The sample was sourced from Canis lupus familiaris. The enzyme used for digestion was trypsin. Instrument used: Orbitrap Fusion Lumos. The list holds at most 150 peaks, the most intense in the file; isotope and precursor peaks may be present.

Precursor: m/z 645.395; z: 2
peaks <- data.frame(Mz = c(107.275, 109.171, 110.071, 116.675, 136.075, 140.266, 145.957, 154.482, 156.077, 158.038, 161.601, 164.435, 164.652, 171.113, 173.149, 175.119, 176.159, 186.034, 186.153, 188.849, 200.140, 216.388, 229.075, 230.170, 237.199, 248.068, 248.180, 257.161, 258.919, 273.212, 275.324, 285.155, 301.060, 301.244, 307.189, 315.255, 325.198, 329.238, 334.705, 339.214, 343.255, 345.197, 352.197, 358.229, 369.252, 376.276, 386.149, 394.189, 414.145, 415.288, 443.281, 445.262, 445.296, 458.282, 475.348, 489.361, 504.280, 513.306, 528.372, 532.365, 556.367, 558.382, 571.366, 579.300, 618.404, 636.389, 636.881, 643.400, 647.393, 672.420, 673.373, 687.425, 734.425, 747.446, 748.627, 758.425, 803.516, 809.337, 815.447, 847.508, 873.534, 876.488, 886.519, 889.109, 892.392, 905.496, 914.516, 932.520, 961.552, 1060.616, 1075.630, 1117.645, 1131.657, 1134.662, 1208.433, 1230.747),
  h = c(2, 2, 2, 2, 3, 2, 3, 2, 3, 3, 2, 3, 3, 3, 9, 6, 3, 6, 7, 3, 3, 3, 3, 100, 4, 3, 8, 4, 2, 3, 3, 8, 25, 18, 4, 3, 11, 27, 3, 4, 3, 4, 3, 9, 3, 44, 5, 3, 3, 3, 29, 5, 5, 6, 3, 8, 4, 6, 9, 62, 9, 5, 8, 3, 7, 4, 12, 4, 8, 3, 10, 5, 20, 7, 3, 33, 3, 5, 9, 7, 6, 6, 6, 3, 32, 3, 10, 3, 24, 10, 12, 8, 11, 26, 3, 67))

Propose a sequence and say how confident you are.
[TMT6plex]-VNISDGVK[TMT6plex]
Match confidence: very high, 99%

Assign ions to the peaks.
  230.17 tag ion
  301.24 a(1)
  329.24 b(1)
  376.28 y(1)
  415.29 a(2)
  443.28 b(2)
  475.35 y(2)
  528.37 a(3)
  532.37 y(3)
  556.37 b(3)
  636.39 p-18^2
  636.88 p-17^2
  643.40 b(4)
  647.39 y(4)
  734.43 y(5)
  758.43 b(5)
  815.45 b(6)
  847.51 y(6)
  886.52 a(7)
  914.52 b(7)
  961.55 y(7)

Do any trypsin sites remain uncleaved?
There are none.

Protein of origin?
S1 RNA-binding domain-containing protein 1 (SRBD1, A0A8C0N4J0), residues 462 to 469 (not unique: other genes encoding it, 3).